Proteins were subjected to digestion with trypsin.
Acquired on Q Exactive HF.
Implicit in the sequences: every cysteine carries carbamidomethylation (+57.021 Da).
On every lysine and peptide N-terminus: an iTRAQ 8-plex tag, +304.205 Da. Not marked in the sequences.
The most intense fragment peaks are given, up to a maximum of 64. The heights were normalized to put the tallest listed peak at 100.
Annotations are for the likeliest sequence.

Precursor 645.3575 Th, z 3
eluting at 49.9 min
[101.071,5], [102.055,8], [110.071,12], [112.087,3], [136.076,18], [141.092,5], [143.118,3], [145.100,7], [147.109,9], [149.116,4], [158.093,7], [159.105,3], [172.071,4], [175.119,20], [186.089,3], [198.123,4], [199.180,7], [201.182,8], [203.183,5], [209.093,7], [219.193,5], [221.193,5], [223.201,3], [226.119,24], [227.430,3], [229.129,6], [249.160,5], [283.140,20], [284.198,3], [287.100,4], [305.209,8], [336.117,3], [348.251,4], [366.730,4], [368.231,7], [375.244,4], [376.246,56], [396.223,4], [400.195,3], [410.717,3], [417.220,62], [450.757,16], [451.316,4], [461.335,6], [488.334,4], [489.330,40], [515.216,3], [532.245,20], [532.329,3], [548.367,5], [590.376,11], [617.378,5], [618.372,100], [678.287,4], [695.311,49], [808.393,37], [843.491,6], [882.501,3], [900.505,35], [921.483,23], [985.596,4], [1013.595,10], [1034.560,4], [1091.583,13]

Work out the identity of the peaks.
{"y(1) +R": 175.119, "y(4) +GNA": 417.220, "y(5) +N(deam)": 532.245, "y(6) +Y": 695.311, "y(7) +L": 808.393, "y(8) +L": 921.483, "y(9) +L": 1034.560, "y(10) +G": 1091.583, "b(1) +A": 376.246, "b(2) +L": 489.330, "b(3) +E": 618.372, "b(5) +PQ": 843.491, "b(6) +G": 900.505, "b(7) +L": 1013.595, "y(1)-NH3": 158.093, "y(2)-NH3": 229.129, "y(4)-NH3": 400.195, "y(5)-NH3": 515.216, "y(6)-NH3": 678.287, "b(6)-H2O": 882.501, "a(1)": 348.251, "a(2)": 461.335, "a(3)": 590.376, "a(7)": 985.596, "internal GN": 172.071, "internal QG": 186.089, "internal PQ-CO": 198.123, "internal PQ": 226.119, "internal PQG": 283.140, "internal GLL": 284.198, "internal N(deam)GN": 287.100, "internal YN(deam)G": 336.117, "internal PQGL": 396.223, "immonium Q": 101.071, "immonium E": 102.055, "immonium R-NH3": 112.087, "immonium Y": 136.076}

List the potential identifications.
ALEPQGLLLYN(deam)GNAR
Probability correct: 0.99
Could also be: none

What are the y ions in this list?
y1, y4, y5, y6, y7, y8, y9 and y10.

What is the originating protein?
Agrin (AGRN, A0A452DTQ8), residues 1399 to 1413.

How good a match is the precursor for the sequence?
Compared with the calculated m/z (645.3598), the error amounts to -3.6 ppm.

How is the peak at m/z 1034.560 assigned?
m/z 1034.560: y(9), the last 9 residues (LLLYNGNAR), charge 1+.